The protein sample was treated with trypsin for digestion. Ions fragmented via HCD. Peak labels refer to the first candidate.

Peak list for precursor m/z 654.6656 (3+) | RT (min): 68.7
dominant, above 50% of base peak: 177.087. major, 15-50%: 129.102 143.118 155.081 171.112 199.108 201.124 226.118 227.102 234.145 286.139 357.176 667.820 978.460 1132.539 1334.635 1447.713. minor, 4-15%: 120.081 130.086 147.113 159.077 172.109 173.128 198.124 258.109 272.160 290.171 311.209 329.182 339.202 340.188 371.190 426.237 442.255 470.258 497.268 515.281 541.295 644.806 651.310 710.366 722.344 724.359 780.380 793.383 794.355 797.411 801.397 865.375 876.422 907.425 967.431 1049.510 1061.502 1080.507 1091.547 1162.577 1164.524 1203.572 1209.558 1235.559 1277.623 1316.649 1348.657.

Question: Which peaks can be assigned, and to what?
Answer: 177.087 (y2) | 290.171 (y3) | 515.281 (y6) | 171.112 (b2) | 286.139 (b3) | 357.176 (b4) | 470.258 (b5) | 541.295 (b6) | 797.411 (b9) | 1334.635 (b14) | 667.820 (b14++) | 1447.713 (b15) | 724.359 (b15++) | 801.397 (b17++) | 159.077 (y2-H2O) | 272.160 (y3-H2O) | 497.268 (y6-H2O) | 780.380 (b9-NH3) | 143.118 (a2) | 329.182 (a4) | 155.081 (internal-PG) | 173.128 (internal-LS-CO) | 201.124 (internal-LS) | 226.118 (internal-PGA) | 258.109 (internal-ADA) | 339.202 (internal-LPGA) | 371.190 (internal-ADAL) | 426.237 (internal-PGALS)

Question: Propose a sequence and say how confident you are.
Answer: VADALANAAGHLDDLPGALSA 0.99

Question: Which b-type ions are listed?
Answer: b2, b3, b4, b5, b6, b9, b14, b15 and b17.

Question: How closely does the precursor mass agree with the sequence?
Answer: The m/z should be 654.6691 in theory, so the error is -5.3 ppm.

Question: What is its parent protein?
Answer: Alpha globin 1 (Hba-a1, Q91VB8, Mus musculus), residues 63 to 83 (other genes whose proteins hold it: 5).

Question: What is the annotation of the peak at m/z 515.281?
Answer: m/z 515.281 represents y6, namely the last 6 residues (PGALSA), charge 1+.